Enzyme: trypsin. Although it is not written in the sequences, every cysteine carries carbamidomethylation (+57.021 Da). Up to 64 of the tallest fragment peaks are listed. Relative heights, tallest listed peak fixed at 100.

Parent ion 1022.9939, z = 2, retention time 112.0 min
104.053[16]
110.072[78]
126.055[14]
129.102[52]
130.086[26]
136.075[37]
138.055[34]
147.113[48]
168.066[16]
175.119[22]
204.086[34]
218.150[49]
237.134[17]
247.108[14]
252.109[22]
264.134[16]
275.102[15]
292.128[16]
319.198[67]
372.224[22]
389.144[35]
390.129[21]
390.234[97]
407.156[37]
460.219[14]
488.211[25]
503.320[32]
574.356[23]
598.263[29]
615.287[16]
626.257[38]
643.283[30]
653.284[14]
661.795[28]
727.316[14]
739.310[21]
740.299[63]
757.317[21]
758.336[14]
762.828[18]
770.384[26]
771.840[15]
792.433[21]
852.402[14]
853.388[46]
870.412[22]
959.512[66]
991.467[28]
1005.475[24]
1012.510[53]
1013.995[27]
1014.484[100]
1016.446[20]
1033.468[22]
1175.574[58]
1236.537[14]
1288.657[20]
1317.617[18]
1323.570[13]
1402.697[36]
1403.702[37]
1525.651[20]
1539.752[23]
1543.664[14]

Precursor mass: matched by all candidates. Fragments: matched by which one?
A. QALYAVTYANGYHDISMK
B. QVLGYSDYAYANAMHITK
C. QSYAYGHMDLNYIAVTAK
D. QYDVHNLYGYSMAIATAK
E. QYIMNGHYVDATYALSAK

Selected: D, QYDVHNLYGYSMAIATAK. b and y ions matched to peaks: 1 for A, 1 for B, 3 for C, 20 for D and 3 for E.

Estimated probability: 99%
Matched peaks:
y1	147.113
y2	218.150
y3	319.198
y4	390.234
y5	503.320
y6	574.356
y8	792.433
y10	1012.510
y11	1175.574
y12	1288.657
y13	1402.697
y14	1539.752
y14++	770.384
b2	292.128
b3	407.156
b5	643.283
b6	757.317
b7	870.412
b8	1033.468
b13++	771.840
y1-H2O	129.102
y1-NH3	130.086
y4-H2O	372.224
b2-NH3	275.102
b3-H2O	389.144
b3-NH3	390.129
b4-H2O	488.211
b5-NH3	626.257
b6-H2O	739.310
b6-NH3	740.299
b7-H2O	852.402
b7-NH3	853.388
b8-NH3	1016.446
b10-NH3	1236.537
b11-NH3	1323.570
b11-H2O++	661.795
b12-H2O++	727.316
b13-NH3	1525.651
b13-H2O++	762.828
a2	264.134
a5	615.287
a8	1005.475
prec-H2O++	1013.995
prec-NH3++	1014.484
internal-VH	237.134
internal-HN	252.109
Imm-M	104.053
Imm-H	110.072
Imm-Y	136.075
y13 M+1	1403.702